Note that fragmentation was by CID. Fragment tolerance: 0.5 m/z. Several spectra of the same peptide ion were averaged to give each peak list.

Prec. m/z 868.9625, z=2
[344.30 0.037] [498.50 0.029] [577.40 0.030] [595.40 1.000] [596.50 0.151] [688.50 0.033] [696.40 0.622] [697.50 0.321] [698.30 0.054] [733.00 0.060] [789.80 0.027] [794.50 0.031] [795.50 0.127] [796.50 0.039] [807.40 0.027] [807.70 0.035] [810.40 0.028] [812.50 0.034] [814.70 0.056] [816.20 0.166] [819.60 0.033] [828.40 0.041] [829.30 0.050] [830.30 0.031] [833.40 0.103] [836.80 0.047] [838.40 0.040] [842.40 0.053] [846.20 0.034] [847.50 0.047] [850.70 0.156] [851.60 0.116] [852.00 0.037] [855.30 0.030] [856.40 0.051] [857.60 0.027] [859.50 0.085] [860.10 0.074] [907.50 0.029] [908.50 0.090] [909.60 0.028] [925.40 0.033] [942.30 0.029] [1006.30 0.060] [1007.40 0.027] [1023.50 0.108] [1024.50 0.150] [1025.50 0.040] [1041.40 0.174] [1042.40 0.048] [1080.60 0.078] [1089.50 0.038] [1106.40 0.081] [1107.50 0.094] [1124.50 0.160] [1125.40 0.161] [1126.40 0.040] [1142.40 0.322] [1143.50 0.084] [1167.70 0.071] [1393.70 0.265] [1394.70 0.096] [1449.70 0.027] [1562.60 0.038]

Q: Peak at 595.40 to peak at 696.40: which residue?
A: A difference of 101.00 is observed; it matches threonine (T), residue mass 101.05.

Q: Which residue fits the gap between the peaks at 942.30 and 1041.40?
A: Measured gap 99.10 versus residue mass 99.07: a match to valine (V).

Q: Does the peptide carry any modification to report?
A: None to report.

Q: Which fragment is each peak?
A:
y(5): 595.40
y(6): 696.40
y(7): 795.50
y(8): 908.50
y(9): 1023.50
y(10): 1080.60
y(11): 1167.70
y(13): 1393.70
y(14)²⁺: 733.00
y(15)²⁺: 789.80
b(9): 829.30
b(10): 942.30
b(11): 1041.40
b(12): 1142.40
b(15): 1449.70
y(5)-H2O: 577.40
b(10)-NH3: 925.40
b(11)-NH3: 1024.50
b(12)-H2O: 1124.50
b(12)-NH3: 1125.40
precursor-H2O²⁺: 860.10
y(5) 13C: 596.50
y(6) 13C: 697.50
y(7) 13C: 796.50
b(9) 13C: 830.30
y(8) 13C: 909.60
b(11)-NH3 13C: 1025.50
b(11) 13C: 1042.40
b(12)-NH3 13C: 1126.40
b(12) 13C: 1143.50
y(13) 13C: 1394.70

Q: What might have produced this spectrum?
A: TGNAPESGDLVTPPLLR (confidence 99%)

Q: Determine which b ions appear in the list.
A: b9, b10, b11, b12 and b15.